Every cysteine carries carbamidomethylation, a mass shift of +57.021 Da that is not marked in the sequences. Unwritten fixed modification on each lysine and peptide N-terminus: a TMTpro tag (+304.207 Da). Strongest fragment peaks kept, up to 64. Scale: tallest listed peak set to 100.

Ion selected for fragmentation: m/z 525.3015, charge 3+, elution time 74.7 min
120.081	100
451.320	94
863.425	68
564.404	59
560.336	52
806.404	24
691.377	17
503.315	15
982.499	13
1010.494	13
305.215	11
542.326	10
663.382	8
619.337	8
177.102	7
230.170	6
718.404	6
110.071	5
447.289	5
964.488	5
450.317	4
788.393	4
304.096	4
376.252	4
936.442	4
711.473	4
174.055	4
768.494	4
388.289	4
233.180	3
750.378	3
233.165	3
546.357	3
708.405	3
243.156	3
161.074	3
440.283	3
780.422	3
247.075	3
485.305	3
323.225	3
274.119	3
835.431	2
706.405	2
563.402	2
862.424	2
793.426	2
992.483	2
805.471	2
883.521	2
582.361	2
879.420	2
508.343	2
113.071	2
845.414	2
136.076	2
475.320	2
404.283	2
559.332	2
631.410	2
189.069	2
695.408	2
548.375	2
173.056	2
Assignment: PTGMDGFLK
Assignment confidence: 0.99
Competing matches: nothing close
PTMs: only the fixed ones
Monoisotopic mass: 1572.8831 Da
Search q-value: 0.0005
Species: Rattus norvegicus
Residues whose order the peaks leave open: P1-T2
Assigned peaks: 120.08 -> imm F, 451.32 -> y1, 863.43 -> b6, 564.40 -> y2, 560.34 -> b3, 806.40 -> b5, 691.38 -> b4, 503.32 -> b2, 982.50 -> a7, 1010.49 -> b7, 305.22 -> intact tag, 542.33 -> b3-H2O, 663.38 -> a4, 788.39 -> b5-H2O, 304.10 -> int(GMD), 711.47 -> y3, 768.49 -> y4, 161.07 -> int(GM-CO), 247.08 -> int(MD), 485.31 -> b2-H2O, 835.43 -> a6, 992.48 -> b7-H2O, 883.52 -> y5, 845.41 -> b6-H2O, 475.32 -> a2, 189.07 -> int(GM), 173.06 -> int(DG)

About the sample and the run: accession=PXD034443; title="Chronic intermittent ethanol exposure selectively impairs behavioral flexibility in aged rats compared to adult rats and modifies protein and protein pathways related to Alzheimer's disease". The sample derives from Rattus norvegicus. The sample: material: hippocampus; time: young adult (8 weeks old at start); tmt mix: ethanol gavage and water gavage rats; fraction: 10. Proteins were digested with trypsin. The spectra were recorded on Q Exactive HF.